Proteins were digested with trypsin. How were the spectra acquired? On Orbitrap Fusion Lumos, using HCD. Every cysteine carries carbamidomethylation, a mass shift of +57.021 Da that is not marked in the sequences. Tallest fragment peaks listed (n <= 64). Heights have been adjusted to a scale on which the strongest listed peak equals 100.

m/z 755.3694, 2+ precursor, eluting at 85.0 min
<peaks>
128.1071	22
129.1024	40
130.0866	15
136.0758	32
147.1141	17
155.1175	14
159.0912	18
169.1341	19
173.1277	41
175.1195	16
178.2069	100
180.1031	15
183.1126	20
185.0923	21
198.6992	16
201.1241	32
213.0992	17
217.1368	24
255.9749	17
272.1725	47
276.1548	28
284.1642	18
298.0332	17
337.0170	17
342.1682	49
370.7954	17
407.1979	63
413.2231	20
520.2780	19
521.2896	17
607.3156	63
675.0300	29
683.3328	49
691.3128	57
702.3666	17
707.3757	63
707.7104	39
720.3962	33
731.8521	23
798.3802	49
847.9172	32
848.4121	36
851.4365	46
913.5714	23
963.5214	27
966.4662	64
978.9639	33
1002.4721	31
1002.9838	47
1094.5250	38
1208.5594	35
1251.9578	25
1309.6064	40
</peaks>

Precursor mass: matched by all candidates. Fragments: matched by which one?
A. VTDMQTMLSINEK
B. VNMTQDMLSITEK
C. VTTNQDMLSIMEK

C

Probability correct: 0.99
Annotation: 147.11 y1, 276.15 y2, 407.20 y3, 520.28 y4, 607.32 y5, 720.40 y6, 851.44 y7, 966.47 y8, 1094.53 y9, 1208.56 y10, 1309.61 y11, 201.12 b2, 129.10 y1-18, 130.09 y1-17, 183.11 b2-18, 284.16 b3-18, 173.13 a2